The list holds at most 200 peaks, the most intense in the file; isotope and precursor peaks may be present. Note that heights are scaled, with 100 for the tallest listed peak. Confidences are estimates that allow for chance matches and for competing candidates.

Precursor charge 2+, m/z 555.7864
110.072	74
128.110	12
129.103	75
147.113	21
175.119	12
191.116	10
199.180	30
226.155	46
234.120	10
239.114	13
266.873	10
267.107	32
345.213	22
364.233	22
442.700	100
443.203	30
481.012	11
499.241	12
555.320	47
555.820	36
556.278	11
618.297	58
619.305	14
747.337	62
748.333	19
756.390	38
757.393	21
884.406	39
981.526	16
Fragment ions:
175.119,y1 +R
618.297,y6
747.337,y7 +E
884.406,y8 +H
442.700,y8^2+
499.241,y9^2+ +I
364.233,b3 +IIH
199.180,a2
239.114,int(HE-28)
267.107,int(HE)
110.072,H immonium
443.203,y8^2+ 13C
619.305,y6 13C
Call: IIHEGTNGNR
Certainty: near certain
Could also be: n/a
Mods: none
Elemental formula: C45H75N17O16
Theoretical neutral mass: 1109.5578 Da
Share of listed intensity explained: 55%
Taxon: Anncaliia algerae
Residues the ladder does not order: G5-N9

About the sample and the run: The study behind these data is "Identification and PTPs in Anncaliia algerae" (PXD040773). Origin (species): Anncaliia algerae. Sample conditions: material: purified polar tubes from germinated spores; extract: 2.5% SDS extract. Proteolytic enzyme: trypsin. Acquisition details: instrument Q Exactive HF, fragmentation HCD.